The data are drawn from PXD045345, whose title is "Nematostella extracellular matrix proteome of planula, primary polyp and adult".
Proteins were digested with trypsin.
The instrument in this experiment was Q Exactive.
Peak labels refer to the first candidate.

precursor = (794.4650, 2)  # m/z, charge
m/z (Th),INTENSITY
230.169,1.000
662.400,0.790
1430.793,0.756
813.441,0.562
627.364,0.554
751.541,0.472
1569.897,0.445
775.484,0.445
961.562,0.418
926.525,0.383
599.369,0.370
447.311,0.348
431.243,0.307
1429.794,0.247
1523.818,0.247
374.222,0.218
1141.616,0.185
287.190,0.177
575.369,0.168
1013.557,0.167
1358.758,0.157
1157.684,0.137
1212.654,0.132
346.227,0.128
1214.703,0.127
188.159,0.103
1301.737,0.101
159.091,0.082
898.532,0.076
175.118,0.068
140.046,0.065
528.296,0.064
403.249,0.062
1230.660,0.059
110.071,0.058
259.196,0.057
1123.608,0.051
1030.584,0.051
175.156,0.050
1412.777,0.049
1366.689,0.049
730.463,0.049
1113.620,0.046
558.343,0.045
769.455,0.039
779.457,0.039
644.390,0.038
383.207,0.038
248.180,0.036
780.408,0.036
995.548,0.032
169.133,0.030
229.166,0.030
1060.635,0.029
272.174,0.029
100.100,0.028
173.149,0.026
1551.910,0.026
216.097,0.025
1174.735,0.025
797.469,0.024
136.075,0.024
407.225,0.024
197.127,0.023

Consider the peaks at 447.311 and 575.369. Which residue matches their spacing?
The interval measures 128.058 and matches glutamine (Q), residue mass 128.059.

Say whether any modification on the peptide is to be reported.
Yes. To report: a TMT 6/10/11-plex tag on the N-terminus and a TMT 6/10/11-plex tag on K11.

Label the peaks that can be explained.
y2 447.311
y3 575.369
y4 662.400
y5 775.484
y6 961.562
y7 1060.635
y8 1157.684
y9 1214.703
y10 1301.737
b1 287.190
b2 374.222
b3 431.243
b4 528.296
b5 627.364
b6 813.441
b7 926.525
b8 1013.557
b9 1141.616
b10 1212.654
y3-17 558.343
y4-18 644.390
b8-18 995.548
b9-18 1123.608
a1 259.196
a2 346.227
a3 403.249
a5 599.369
a7 898.532
a9 1113.620
internal PV-28 169.133
internal PV 197.127
internal SQ 216.097
internal PVW 383.207
immonium W 159.091
cleaved tag 230.169

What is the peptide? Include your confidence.
(tmt)-GSGPVWISQAK(tmt) (99%)

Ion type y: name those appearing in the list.
y2, y3, y4, y5, y6, y7, y8, y9 and y10.

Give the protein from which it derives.
SRCR domain-containing protein (NEMVEDRAFT_v1g114476, A7SDU8), residues 169 to 179.

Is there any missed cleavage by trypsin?
No.